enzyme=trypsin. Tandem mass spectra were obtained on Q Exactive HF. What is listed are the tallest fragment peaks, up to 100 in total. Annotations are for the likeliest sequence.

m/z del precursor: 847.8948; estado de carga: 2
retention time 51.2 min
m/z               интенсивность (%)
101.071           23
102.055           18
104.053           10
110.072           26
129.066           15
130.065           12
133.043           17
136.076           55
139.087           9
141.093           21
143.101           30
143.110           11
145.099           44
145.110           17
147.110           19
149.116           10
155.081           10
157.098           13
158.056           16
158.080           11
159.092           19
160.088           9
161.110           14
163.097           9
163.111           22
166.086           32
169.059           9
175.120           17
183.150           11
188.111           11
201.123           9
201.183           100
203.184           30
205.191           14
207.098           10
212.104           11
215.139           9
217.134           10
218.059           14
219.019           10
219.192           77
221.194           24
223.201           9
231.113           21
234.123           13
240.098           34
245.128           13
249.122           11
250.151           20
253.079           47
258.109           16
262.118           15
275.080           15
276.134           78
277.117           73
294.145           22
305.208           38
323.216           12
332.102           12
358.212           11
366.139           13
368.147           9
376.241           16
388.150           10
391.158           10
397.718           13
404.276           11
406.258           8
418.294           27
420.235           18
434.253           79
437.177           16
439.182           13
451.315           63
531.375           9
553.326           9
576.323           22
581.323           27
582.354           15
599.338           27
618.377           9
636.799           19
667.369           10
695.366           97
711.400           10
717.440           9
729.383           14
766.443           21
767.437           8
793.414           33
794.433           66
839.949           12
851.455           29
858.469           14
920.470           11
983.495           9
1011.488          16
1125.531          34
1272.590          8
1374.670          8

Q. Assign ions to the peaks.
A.
166.086  y1 +F
294.145  y2 +Q
434.253  b1 +[iTRAQ8plex]-E
581.323  b2 +F
695.366  b3 +N
794.433  b4 +V
851.455  b5 +G
1011.488  b6 +C[Carbamidomethyl]
1125.531  b7 +N
1272.590  b8 +F
276.134  y2-H2O
277.117  y2-NH3
406.258  a1
553.326  a2
667.369  a3
766.443  a4
983.495  a6
332.102  internal GC[Carbamidomethyl]N
391.158  internal NFE
101.071  imm. Q
102.055  imm. E
133.043  imm. C(cam)

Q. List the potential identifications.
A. [iTRAQ8plex]-EFNVGC[Carbamidomethyl]NFEQF
Certainty: 0.99
Other possibilities: n/a